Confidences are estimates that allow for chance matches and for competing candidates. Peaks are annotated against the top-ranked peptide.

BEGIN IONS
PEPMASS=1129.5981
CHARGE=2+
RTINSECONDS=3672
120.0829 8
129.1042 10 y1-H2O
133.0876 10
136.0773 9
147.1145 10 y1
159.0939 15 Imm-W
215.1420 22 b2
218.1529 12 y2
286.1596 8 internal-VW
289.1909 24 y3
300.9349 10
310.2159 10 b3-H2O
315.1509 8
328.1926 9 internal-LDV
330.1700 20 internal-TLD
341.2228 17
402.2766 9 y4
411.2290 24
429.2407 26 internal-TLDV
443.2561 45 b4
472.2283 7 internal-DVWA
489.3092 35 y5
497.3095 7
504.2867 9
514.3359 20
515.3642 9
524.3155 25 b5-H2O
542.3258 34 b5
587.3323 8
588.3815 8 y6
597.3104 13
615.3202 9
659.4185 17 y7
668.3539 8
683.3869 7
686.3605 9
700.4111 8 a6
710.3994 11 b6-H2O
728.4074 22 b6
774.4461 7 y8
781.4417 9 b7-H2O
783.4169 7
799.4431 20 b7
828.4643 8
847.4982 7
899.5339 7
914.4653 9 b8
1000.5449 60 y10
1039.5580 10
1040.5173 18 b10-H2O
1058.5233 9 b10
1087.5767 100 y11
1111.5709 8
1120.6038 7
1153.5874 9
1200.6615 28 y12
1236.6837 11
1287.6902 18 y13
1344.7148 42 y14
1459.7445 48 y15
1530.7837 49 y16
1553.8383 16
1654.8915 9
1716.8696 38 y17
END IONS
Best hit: LTLDVWADGSISPEDAVSLAAK
Certainty: 99%
Other possibilities: none close
Precursor mass error: +15.0 ppm; Share of listed intensity explained: 75%; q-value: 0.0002; Source protein: DNA-directed RNA polymerase subunit alpha (rpoA, A0AAW9K5G6); Order taken from the database: L1-T2, L3-D4, P13-E14

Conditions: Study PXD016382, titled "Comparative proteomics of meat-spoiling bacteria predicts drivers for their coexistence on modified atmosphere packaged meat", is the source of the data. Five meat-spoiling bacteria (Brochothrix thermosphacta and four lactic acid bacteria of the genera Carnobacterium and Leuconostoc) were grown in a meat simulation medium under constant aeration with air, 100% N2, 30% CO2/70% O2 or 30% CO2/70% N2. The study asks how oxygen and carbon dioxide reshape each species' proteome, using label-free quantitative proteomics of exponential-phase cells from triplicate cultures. Conditions of this sample: material: bacterial cells; medium: meat simulation medium; time: exponential growth phase. The proteins had been digested by trypsin. Fragmentation: HCD; instrument: Q Exactive HF-X.